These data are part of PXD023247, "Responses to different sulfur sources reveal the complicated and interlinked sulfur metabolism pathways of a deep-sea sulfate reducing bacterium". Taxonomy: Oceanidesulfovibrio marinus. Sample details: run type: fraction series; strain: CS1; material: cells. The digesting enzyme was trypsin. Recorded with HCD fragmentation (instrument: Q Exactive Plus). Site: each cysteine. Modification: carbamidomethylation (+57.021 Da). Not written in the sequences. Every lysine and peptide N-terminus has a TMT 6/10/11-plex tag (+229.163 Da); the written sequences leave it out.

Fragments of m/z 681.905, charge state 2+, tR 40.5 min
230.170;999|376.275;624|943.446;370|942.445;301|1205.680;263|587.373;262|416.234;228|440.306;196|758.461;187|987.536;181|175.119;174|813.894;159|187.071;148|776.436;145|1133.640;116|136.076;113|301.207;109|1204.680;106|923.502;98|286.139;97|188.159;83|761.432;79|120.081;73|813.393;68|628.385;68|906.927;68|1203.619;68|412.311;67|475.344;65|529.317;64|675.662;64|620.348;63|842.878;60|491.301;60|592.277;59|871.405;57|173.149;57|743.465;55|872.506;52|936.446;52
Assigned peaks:
imm F: 120.081
whole tag: 230.170
internal-GVE: 286.139
y1: 376.275
a2: 412.311
b2: 440.306
y2: 491.301
b3: 587.373
y3: 620.348
b5: 743.465
y5: 776.436
b6: 872.506
y6: 923.502
b7: 987.536
Rank 1: PLFGVEDK
Match probability: 99%
Alternatives: none
Modified residues: only the fixed ones
Theoretical neutral mass: 1361.7960 Da
Share of listed intensity explained: 48%
Cleavages seen: 5 of 7
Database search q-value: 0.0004
From protein: ATP synthase subunit delta (atpH, A0ABX6NIG0)
Location: 53-60
Taxon: Oceanidesulfovibrio marinus
Neutral mass: 1361.795 Da
Order taken from the database: P1-L2, G4-V5